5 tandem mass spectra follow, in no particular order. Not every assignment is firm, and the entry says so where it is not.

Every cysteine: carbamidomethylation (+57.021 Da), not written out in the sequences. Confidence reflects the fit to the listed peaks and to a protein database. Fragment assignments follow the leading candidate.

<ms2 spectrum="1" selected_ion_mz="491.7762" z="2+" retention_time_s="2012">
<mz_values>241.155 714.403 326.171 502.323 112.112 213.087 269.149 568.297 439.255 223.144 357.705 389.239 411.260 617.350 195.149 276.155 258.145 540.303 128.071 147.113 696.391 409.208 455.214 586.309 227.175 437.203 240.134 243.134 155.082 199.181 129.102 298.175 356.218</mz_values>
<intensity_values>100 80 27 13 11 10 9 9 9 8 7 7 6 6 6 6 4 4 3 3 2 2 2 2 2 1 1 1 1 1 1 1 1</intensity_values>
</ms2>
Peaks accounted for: a1 = 128.071 | y1-H2O = 129.102 | y1 = 147.113 | internal LL-CO = 199.181 | internal PD = 213.087 | internal LL = 227.175 | a2 = 241.155 | internal LE = 243.134 | y2-H2O = 258.145 | b2 = 269.149 | y2 = 276.155 | internal IPD = 326.171 | internal LLE = 356.218 | y6 2+ = 357.705 | y3 = 389.239 | internal IPDL = 439.255 | y4 = 502.323 | internal PDLLE = 568.297 | y5 = 617.350 | y6-H2O = 696.391 | y6 = 714.403
Putative peptide: [Delta:H(2)C(2)]-EIPDLLEK 85%
Modified residues: an acetaldehyde adduct on the N-terminus; Calculated monoisotopic mass: 981.5383 Da; Mass error: -0.4 ppm; Residues whose order the peaks leave open: E1-I2

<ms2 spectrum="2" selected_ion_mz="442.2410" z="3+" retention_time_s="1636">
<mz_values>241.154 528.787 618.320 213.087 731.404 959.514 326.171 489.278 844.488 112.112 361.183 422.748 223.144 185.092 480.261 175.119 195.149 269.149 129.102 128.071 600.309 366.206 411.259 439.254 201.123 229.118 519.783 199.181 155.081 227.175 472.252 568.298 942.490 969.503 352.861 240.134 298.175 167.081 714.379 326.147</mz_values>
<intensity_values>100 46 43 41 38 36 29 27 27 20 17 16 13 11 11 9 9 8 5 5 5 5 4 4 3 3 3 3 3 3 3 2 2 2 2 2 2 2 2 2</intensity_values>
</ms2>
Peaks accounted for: a1 = 128.071 | y1 = 175.119 | internal PD-CO = 185.092 | internal LL-CO = 199.181 | internal DL-CO = 201.123 | internal PD = 213.087 | internal LL = 227.175 | internal DL = 229.118 | a2 = 241.154 | b2 = 269.149 | internal IPD = 326.171 | y9 3+ = 352.861 | y3 = 361.183 | b3 = 366.206 | y7 2+ = 422.748 | internal IPDL = 439.254 | y4-NH3 = 472.252 | y8 2+ = 480.261 | y4 = 489.278 | y9-H2O 2+ = 519.783 | y9 2+ = 528.787 | internal PDLLE = 568.298 | y5-H2O = 600.309 | y5 = 618.320 | y6-NH3 = 714.379 | y6 = 731.404 | y7 = 844.488 | y8-NH3 = 942.490 | y8 = 959.514
Putative peptide: [Delta:H(2)C(2)]-EIPDLLEKGER 85%
Modified residues: an acetaldehyde adduct on the N-terminus; Calculated monoisotopic mass: 1323.7034 Da; Mass error: -1.7 ppm; Residues whose order the peaks leave open: E1-I2, G9-E10

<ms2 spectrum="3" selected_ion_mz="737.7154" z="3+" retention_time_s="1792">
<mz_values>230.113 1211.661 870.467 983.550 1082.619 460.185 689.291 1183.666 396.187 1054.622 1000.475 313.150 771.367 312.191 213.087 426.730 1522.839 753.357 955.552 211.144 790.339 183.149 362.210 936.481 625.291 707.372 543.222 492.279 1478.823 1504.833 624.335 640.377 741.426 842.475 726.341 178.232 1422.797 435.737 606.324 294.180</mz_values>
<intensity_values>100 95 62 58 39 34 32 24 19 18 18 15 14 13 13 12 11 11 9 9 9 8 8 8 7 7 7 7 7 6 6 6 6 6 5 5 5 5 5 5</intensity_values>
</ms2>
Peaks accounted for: internal PL-CO = 183.149 | internal PL = 211.144 | y2-NH3 = 213.087 | y2 = 230.113 | internal PLT-H2O = 294.180 | internal PLT = 312.191 | y3-CH4SO = 313.150 | b6-H2O 2+ = 362.210 | b7-H2O 2+ = 426.730 | b7 2+ = 435.737 | internal PSGAM[Oxidation] = 460.185 | b8 2+ = 492.279 | y7-CH4SO = 625.291 | b5 = 640.377 | y7 = 689.291 | y8-CH4SO = 726.341 | b6 = 741.426 | y8 = 790.339 | a7 = 842.475 | b7 = 870.467 | y10-CH4SO = 936.481 | a8 = 955.552 | b8 = 983.550 | y10 = 1000.475 | a9 = 1054.622 | b9 = 1082.619 | a10 = 1183.666 | b10 = 1211.661 | b13-H2O = 1504.833 | b13 = 1522.839
Putative peptide: RLLQETELVEPLTPSGAM[Oxidation]PN 85%
Modified residues: oxidation on M18; Calculated monoisotopic mass: 2210.1253 Da; Mass error: -0.4 ppm; Taxon: Homo sapiens; Residues whose order the peaks leave open: R1-E5, P11-L12, P14-M18, P19-N20

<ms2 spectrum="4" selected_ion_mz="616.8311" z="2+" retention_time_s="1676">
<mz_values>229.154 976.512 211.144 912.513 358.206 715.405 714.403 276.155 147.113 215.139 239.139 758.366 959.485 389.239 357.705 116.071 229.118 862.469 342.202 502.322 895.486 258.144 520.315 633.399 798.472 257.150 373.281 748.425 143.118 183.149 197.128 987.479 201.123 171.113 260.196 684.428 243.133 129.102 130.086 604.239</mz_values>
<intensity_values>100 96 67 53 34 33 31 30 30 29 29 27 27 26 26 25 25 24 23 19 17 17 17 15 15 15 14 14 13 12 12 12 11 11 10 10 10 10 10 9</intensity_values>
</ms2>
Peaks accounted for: a1 = 116.071 | y1-H2O = 129.102 | y1-NH3 = 130.086 | y1 = 147.113 | internal DI-CO = 201.123 | internal DI = 229.118 | a2 = 229.154 | b2-H2O = 239.139 | b2 = 257.150 | y2 = 260.196 | y3 = 373.281 | y4 = 520.315 | y5 = 633.399 | y6-CH4SO = 684.428 | y6 = 748.425 | y7-CH4SO = 798.472 | y7 = 862.469 | y8-CH4SO = 912.513 | y8-NH3 = 959.485 | y8 = 976.512
Putative peptide: [Acetyl]-TLNNDIM[Oxidation]LIK 75%

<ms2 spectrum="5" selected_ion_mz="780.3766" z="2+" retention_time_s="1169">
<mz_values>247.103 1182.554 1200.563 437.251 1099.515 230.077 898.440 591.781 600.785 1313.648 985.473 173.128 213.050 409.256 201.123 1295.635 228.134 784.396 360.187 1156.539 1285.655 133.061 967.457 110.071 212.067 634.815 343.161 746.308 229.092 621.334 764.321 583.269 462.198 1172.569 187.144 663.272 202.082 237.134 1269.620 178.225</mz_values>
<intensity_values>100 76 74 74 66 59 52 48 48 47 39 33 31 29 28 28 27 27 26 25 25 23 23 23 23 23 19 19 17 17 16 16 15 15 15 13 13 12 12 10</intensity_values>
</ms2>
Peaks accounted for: imm(H) = 110.071 | y1 = 133.061 | a2 = 173.128 | b2 = 201.123 | internal NS = 202.082 | internal LN = 228.134 | y2-H2O = 229.092 | y2-NH3 = 230.077 | internal VH = 237.134 | y2 = 247.103 | y3-NH3 = 343.161 | y3 = 360.187 | a4 = 409.256 | b4 = 437.251 | internal PSYN = 462.198 | b11-H2O 2+ = 591.781 | b11 2+ = 600.785 | b6 = 621.334 | internal PSYNSN = 663.272 | b7 = 784.396 | b8 = 898.440 | b9-H2O = 967.457 | b9 = 985.473 | b10 = 1099.515 | a11 = 1172.569 | b11-H2O = 1182.554 | b11 = 1200.563 | a12 = 1285.655 | b12-H2O = 1295.635 | b12 = 1313.648
Putative peptide: SIVHPSYNSNTLNN 99%
Modified residues: none; Calculated monoisotopic mass: 1558.7376 Da; Mass error: +0.7 ppm; Taxon: Bos taurus; Residues whose order the peaks leave open: S1-I2, V3-H4, P5-S6

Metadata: Sample source (organism): Homo sapiens. The study maps site-specific N-glycosylation of the ErbB2 receptor in gastric cancer cells and asks how ST6Gal1-mediated alpha2,6-sialylation affects trastuzumab sensitivity. ErbB2 was immunoprecipitated from NCI-N87 wild-type and three CRISPR ST6GAL1 knockout clones (two biological replicates), gel-purified and analysed by glycoproteomics. The proteins were cleaved with trypsin. Spectra were acquired by HCD fragmentation; the instrument was Orbitrap Fusion.